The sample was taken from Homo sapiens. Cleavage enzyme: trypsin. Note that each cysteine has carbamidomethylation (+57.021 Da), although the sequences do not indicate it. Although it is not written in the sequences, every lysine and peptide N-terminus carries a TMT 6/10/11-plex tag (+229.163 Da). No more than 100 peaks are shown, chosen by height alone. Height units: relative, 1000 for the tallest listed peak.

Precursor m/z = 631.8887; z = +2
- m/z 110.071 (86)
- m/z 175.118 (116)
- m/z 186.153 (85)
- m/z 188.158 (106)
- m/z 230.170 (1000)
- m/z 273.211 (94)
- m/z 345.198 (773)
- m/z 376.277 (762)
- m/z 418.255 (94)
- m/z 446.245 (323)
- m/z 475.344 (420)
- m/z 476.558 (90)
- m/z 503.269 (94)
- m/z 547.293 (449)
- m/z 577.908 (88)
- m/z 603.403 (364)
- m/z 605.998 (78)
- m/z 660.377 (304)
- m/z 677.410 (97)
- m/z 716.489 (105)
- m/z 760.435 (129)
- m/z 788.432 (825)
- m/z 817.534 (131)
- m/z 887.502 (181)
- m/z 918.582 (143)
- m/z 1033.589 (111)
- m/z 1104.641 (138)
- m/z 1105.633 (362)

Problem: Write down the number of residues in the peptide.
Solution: Length: 7 residues.

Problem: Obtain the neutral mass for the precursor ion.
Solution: 1261.763 Da, calculated as (m/z − 1.00728) × 2.

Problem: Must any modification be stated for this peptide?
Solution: Negative.

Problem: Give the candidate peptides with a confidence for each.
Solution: DTTLQVK, probability 0.99

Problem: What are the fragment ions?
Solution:
376.277 → y1
475.344 → y2
603.403 → y3
716.489 → y4
817.534 → y5
918.582 → y6
345.198 → b1
446.245 → b2
547.293 → b3
660.377 → b4
788.432 → b5
887.502 → b6
760.435 → a5
230.170 → intact tag

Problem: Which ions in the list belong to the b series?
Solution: b1, b2, b3, b4, b5 and b6.